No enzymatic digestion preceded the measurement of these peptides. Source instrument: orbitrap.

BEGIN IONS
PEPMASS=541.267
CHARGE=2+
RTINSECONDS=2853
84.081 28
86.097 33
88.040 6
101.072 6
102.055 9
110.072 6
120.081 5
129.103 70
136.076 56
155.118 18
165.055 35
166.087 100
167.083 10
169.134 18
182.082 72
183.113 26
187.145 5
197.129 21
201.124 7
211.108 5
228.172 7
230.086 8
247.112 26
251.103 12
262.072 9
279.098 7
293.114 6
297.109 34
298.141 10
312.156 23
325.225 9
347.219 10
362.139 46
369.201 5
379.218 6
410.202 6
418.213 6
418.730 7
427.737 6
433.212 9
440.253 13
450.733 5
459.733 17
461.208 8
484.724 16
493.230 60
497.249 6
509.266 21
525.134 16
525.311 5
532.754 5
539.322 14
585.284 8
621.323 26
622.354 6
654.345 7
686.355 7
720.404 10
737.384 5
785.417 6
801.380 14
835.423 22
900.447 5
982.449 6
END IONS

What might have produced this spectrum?
VM(+15.99)DVKPVDY
Confidence: 0.99

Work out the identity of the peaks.
y1 at 182.08, y4 at 493.23, immonium Y at 136.08, b3 at 362.14, y2 at 297.11, immonium K-NH3 at 84.08, b2-CH4SO at 183.11, y5 at 621.32, b2 at 247.11, internal-PVD at 312.16, y7 at 835.42, p-CH4SO++ at 509.27, internal-DVKP at 440.25, y6 at 720.40, b3-CH4SO at 298.14, a4 at 433.21, internal-VKP at 325.23, b4 at 461.21, b6 at 686.36, y2-H2O at 279.10, b7 at 785.42, y7++ at 418.21, y8 at 982.45, b6-CH4SO at 622.35, immonium D at 88.04, p-NH3++ at 532.75, b8 at 900.45, b8++ at 450.73

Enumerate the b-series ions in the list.
b2, b3, b4, b6, b7 and b8.

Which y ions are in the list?
y1, y2, y4, y5, y6, y7 and y8.

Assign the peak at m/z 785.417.
What appears at m/z 785.417 is b7, namely the first 7 residues (VMDVKPV), charge 1+.